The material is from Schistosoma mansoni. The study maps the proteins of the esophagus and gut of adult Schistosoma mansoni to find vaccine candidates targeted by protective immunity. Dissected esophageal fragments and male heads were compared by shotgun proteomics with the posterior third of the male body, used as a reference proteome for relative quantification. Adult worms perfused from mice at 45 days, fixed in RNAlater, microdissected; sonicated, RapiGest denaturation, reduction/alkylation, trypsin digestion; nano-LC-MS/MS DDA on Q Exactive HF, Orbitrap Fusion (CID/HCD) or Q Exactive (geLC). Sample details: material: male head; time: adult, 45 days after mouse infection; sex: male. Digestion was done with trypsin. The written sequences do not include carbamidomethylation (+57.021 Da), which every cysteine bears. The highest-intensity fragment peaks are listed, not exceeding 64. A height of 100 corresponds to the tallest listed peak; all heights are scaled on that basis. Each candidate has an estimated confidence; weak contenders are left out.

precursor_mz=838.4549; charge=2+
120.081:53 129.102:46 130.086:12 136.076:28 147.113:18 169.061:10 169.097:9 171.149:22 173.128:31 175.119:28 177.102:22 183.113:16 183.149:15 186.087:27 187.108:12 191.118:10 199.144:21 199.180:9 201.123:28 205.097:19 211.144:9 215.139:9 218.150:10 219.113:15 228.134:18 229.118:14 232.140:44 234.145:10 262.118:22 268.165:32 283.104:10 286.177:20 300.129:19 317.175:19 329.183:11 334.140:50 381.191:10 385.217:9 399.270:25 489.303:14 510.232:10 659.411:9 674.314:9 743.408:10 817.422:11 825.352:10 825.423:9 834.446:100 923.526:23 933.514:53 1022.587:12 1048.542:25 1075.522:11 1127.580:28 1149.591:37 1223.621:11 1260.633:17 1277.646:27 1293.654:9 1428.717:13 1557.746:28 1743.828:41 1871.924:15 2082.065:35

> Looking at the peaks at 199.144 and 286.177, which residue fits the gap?
Spacing 87.033 -> serine (S), residue mass 87.032.

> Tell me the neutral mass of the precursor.
1674.895 Da, i.e. (m/z − 1.00728) × 2.

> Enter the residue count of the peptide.
It has 15 residues.

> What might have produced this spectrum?
VVSIQTDVPFSTNIR (0.99)

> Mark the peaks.
120.081: immonium F
171.149: a_2
175.119: y_1
199.144: b_2
268.165: b_3-H2O
286.177: b_3
329.183: int(SIQ)
385.217: y_3-NH3
817.422: y_7-NH3
834.446: y_7
933.514: y_8
1048.542: y_9
1149.591: y_10
1260.633: y_11-NH3
1277.646: y_11

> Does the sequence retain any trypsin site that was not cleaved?
Missed cleavages: none.

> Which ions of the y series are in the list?
y1, y7, y8, y9, y10 and y11.